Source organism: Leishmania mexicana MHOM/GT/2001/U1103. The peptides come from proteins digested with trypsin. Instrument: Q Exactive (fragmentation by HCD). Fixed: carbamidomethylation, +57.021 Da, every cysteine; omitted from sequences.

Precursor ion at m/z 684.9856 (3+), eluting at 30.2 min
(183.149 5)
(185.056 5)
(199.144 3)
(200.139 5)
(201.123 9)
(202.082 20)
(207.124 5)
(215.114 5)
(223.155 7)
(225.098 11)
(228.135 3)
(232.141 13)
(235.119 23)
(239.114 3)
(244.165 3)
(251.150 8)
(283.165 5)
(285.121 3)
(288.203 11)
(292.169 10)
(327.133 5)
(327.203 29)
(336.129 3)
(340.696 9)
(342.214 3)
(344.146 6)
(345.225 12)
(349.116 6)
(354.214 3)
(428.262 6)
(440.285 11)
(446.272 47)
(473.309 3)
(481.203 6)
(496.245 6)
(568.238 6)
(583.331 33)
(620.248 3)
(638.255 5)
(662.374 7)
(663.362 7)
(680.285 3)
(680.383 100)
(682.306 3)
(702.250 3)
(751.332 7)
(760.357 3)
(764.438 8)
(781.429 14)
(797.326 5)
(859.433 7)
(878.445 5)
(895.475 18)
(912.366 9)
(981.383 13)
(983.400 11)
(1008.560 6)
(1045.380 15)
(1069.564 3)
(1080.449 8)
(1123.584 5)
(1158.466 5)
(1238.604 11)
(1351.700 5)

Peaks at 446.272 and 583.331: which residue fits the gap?
The gap amounts to 137.059; the matching residue is histidine (H) at residue mass 137.059.

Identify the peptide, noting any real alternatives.
SNM(ox)ESHLDDLNTPHTIGR [99%]

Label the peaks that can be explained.
185.056: b2-NH3, 200.139: internal LN-CO, 202.082: b2, 207.124: internal PH-CO, 215.114: y2-NH3, 223.155: internal HL-CO, 225.098: internal SH, 228.135: internal LN, 232.141: y2, 235.119: internal PH, 239.114: internal HT, 251.150: internal HL, 283.165: y5-H2O^2, 285.121: b3-CH4SO, 292.169: y5^2, 340.696: y6^2, 344.146: internal LDD, 345.225: y3, 349.116: b3, 428.262: y4-H2O, 446.272: y4, 481.203: internal HLDD, 583.331: y5, 638.255: b6-CH4SO, 662.374: y6-H2O, 663.362: y6-NH3, 680.383: y6, 702.250: b6, 751.332: b7-CH4SO, 781.429: y7, 797.326: b7-H2O, 878.445: y8-NH3, 895.475: y8, 981.383: b9-CH4SO, 1008.560: y9, 1045.380: b9, 1123.584: y10, 1158.466: b10, 1238.604: y11, 1351.700: y12

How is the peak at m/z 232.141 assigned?
The peak at m/z 232.141 is assigned to y2, which represents the last 2 residues (GR), charge 1+.